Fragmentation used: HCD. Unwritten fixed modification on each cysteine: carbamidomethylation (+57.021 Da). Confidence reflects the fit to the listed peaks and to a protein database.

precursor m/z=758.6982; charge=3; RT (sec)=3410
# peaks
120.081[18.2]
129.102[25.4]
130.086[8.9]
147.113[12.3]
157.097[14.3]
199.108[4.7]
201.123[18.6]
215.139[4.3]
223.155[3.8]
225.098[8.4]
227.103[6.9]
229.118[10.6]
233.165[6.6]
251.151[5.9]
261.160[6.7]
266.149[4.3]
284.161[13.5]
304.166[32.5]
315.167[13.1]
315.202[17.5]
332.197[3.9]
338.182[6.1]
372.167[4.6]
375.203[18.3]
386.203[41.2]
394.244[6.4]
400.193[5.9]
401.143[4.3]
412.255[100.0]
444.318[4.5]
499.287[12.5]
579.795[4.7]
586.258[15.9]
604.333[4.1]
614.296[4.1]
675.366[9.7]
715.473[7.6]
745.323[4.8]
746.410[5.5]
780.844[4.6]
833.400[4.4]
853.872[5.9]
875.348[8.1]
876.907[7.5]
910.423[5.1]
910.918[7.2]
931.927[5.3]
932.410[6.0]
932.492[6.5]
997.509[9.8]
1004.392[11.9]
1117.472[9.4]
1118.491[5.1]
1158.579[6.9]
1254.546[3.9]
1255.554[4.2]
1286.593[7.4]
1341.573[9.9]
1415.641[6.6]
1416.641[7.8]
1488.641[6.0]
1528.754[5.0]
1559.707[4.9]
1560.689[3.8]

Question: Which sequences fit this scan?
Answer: [Carbamyl]-LFAFSHLESSDGEAGRDPPAK 99%

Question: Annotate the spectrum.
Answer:
147.113 → y1 +K
315.202 → y3 +PA
412.255 → y4 +P
997.509 → y10
1286.593 → y13 +SSD
1415.641 → y14 +E
833.400 → y16++ +HL
876.907 → y17++ +S
157.097 → b1 +[Carbamyl]-L
304.166 → b2 +F
375.203 → b3 +A
931.927 → b17++
130.086 → y1-NH3
201.123 → y2-NH3
394.244 → y4-H2O
129.102 → a1
223.155 → int. HL-CO
225.098 → int. SH
251.151 → int. HL
266.149 → int. PPA
338.182 → int. SHL
372.167 → int. FSH
400.193 → int. AGRD
120.081 → Imm-F
1416.641 → y14 isotope

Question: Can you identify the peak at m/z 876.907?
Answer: mz=876.907; ion=y17++; description=the last 17 residues (SHLESSDGEAGRDPPAK), charge 2+

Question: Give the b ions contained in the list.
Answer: b1, b2, b3 and b17.

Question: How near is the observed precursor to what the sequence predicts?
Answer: The expected m/z is 758.6977, making the error +0.7 ppm.

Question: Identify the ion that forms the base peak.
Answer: The identity of the m/z 412.255 peak is y4: the last 4 residues (PPAK), charge 1+.